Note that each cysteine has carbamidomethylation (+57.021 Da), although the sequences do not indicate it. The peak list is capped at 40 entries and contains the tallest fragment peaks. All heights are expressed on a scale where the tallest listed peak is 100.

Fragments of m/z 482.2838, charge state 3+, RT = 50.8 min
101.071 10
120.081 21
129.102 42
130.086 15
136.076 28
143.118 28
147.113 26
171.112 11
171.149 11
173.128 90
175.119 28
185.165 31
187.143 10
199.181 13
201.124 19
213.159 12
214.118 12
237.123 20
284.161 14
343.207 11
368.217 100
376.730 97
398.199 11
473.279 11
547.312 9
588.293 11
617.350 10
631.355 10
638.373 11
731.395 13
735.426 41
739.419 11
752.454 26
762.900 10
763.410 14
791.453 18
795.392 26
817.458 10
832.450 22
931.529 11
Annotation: [(147.113, "y1"), (617.350, "y5"), (731.395, "y6"), (832.450, "y7"), (931.529, "y8"), (213.159, "b2"), (129.102, "y1-H2O"), (130.086, "y1-NH3"), (185.165, "a2")]
What it could be:
- VLSTLVTNDNLKK (99%)
Mods: none
Chemical formula: C63H113N17O21
Calculated mass: 1443.8297 Da
Precursor error: -0.1 ppm
Bond coverage: 6 of 12
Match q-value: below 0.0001
Observed mass: 1443.830 Da
Residues whose order the peaks leave open: V1-L2, S3-L5, D9-K12

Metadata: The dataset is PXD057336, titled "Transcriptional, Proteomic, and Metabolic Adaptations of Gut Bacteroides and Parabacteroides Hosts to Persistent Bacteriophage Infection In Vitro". Digest: trypsin. The measurements used Orbitrap Exploris 480 as the mass spectrometer and HCD for fragmentation.